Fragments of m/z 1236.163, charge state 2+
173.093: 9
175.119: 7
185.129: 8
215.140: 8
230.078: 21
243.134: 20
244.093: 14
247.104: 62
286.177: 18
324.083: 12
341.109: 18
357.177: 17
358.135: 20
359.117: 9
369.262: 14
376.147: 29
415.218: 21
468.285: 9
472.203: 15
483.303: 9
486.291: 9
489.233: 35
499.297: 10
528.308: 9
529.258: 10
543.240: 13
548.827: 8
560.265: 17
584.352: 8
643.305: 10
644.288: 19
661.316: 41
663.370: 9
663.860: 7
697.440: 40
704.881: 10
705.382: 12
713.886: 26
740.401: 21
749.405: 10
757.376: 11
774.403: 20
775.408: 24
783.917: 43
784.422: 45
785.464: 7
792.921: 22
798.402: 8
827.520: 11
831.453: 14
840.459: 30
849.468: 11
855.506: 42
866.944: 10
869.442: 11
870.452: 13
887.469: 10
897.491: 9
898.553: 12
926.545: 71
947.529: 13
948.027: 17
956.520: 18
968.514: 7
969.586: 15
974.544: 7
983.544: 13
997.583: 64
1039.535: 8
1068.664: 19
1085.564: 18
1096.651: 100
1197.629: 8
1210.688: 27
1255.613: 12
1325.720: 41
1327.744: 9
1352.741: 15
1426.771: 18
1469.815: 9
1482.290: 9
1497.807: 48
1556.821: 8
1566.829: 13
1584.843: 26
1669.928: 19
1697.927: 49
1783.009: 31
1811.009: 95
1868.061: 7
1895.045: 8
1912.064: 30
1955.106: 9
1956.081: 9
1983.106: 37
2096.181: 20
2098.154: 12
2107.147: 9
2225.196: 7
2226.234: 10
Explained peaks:
247.10  y2
376.15  y3
489.23  y4
560.27  y5
661.32  y6
774.40  y7
369.26  b3
483.30  b4
584.35  b5
697.44  b6
855.51  b8
926.55  b9
997.58  b10
1096.65  b11
1210.69  b12
1325.72  b13
663.37  b13 2+
1426.77  b14
713.89  b14 2+
1497.81  b15
749.41  b15 2+
1584.84  b16
792.92  b16 2+
1697.93  b17
849.47  b17 2+
1811.01  b18
1912.06  b19
956.52  b19 2+
1983.11  b20
2096.18  b21
2225.20  b22
230.08  y2-NH3
358.14  y3-H2O
359.12  y3-NH3
472.20  y4-NH3
543.24  y5-NH3
643.31  y6-H2O
644.29  y6-NH3
757.38  y7-NH3
870.45  y8-NH3
704.88  b14-H2O 2+
705.38  b14-NH3 2+
740.40  b15-H2O 2+
1566.83  b16-H2O
783.92  b16-H2O 2+
840.46  b17-H2O 2+
897.49  b18-NH3 2+
1895.05  b19-NH3
947.53  b19-H2O 2+
948.03  b19-NH3 2+
983.54  b20-NH3 2+
827.52  a8
898.55  a9
969.59  a10
1068.66  a11
1469.82  a15
1669.93  a17
1783.01  a18
1955.11  a20
173.09  int TA
185.13  int AL
215.14  int TL
243.13  int LE
244.09  int EN
286.18  int ITA
357.18  int LEN
415.22  int TALE
784.42  b16-H2O 2+ isotope
1956.08  a20 isotope
2226.23  b22 isotope
ID: RIVNTLSAAAVNDTASLITALENN (0.99)
Modifications: none
Share of listed intensity explained: 84%
Backbone bonds with an ion: 19 of 23
Protein match: Malonyl CoA-acyl carrier protein transacylase (fabD, A0A6L9JHP6)
Location: 287-310
Neutral mass: 2470.311 Da
Stretches of unproven order: R1-V3, S7-A8

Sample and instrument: Organism of origin: Photorhabdus laumondii. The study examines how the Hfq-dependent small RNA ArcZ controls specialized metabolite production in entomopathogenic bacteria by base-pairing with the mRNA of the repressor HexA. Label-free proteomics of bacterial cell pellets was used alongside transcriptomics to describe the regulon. The digesting enzyme was trypsin. Instrument used: Q Exactive.